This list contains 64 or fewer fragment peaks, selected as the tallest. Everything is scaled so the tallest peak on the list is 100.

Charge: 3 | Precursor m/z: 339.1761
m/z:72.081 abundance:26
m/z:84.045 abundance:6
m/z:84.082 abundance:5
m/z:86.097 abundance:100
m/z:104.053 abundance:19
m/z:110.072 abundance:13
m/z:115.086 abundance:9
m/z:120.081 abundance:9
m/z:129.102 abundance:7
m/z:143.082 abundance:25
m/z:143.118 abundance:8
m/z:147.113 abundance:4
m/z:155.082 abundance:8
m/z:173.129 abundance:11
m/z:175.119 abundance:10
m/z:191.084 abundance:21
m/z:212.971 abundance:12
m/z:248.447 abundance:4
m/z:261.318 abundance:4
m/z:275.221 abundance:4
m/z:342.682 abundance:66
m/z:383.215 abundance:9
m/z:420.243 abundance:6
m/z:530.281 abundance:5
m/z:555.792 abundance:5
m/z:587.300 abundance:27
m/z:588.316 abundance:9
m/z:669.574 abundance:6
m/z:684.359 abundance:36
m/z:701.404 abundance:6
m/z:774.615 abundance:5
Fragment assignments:
ion	m/z
y1+ +R	175.12
y3+ +HA	383.22
y4+ +F	530.28
y5+ +G	587.30
y6+ +P	684.36
y6++	342.68
a2+	173.13
internal PG	155.08
immonium L/I	86.10
immonium M	104.05
immonium H	110.07
immonium F	120.08
Plausible peptides:
- LSMPGFHAR	0.99
Modifications: none | Calculated mass: 1014.5069 Da | Precursor mass error: -0.4 ppm | Share of listed intensity explained: 64% | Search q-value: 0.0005 | Species: Bos taurus | Neutral mass: 1014.506 Da | Order not shown by the fragments: L1-M3, H7-A8

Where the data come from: The sample under study is from Bos taurus. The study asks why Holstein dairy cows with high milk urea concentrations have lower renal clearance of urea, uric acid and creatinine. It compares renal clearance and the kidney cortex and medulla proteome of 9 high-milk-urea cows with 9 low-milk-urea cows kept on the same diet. Conditions of this sample: strain: German Holstein; material: kidney cortex and medulla; medium: total mixed ration, 15% crude protein. For digestion, trypsin was used. The mass spectrometer was Q Exactive HF.